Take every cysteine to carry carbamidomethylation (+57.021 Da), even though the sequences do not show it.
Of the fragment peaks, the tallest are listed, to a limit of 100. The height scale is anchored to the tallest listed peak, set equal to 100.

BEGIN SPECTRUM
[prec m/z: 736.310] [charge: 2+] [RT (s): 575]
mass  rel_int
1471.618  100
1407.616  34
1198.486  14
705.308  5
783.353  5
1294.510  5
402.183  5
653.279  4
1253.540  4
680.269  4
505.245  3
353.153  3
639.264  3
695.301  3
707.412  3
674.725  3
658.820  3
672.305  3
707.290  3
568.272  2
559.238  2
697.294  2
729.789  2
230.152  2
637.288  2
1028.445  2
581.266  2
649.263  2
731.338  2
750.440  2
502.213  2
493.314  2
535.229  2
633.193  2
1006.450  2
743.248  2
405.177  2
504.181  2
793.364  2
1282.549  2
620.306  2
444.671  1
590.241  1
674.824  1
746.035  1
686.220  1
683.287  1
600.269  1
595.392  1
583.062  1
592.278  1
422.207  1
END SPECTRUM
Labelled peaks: 422.21 is y(3); 683.29 is y(5); 1198.49 is y(10); 402.18 is b(4); 230.15 is y(2)-64; 405.18 is y(3)-17; 505.25 is y(4)-64; 1471.62 is prec
Peptide candidates: {"ICGASHYNM(ox)QM(ox)K": "very likely, 90%"}
Modifications: oxidation on M9 and oxidation on M11
Formula: C59H94N18O20S3
Theoretical neutral mass: 1470.6054 Da
Matched intensity: 49%
Backbone bonds with an ion: 4 of 11
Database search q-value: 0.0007
Neutral mass: 1470.605 Da

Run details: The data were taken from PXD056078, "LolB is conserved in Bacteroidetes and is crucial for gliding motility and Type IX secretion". The sample was taken from Flavobacterium johnsoniae. Protein cleavage by trypsin. What were the spectra measured on? timsTOF Pro.